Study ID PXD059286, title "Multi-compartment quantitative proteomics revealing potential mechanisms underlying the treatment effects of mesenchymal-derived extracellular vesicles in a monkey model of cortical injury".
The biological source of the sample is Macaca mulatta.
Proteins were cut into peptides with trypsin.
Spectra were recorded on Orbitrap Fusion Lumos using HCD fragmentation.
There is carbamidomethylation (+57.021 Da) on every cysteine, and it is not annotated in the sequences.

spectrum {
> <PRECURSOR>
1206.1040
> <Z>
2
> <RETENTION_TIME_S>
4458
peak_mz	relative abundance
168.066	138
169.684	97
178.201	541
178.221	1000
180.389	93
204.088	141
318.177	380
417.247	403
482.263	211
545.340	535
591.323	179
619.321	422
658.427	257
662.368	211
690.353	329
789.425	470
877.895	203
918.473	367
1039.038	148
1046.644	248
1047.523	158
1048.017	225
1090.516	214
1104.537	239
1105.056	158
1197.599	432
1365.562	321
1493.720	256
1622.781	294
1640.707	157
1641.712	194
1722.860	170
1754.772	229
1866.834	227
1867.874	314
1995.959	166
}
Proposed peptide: [-17.0265]-QLKEHAVEGDCDFQLLKVNGK
Reliability: secure
Other possibilities: nothing close
PTMs: cyclisation to pyroglutamate on the N-terminus; Molecular formula: C105H167N29O34S; Monoisotopic mass: 2410.1951 Da; Matched intensity: 64%; Bond coverage: 13 of 20; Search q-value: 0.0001; Order not fixed by the main ion series: Q1-E4, G9-D10, C11-D12, F13-Q14, G20-K21
What each peak is: y(5) at 545.340, b(7) at 789.425, prec-NH3(2+) at 1197.599, b(5) at 619.321, y(4) at 417.247, y(3) at 318.177, b(8) at 918.473, b(6) at 690.353, b(12) at 1365.562, y(14) at 1622.781, y(6) at 658.427, y(13) at 1493.720, y(9) at 1046.644, b(19)(2+) at 1104.537, b(16) at 1866.834, b(18)(2+)+i at 1048.017, b(10) at 1090.516, b(4) at 482.263, b(14)+i at 1641.712, a(5) at 591.323, b(18)(2+) at 1047.523, b(14) at 1640.707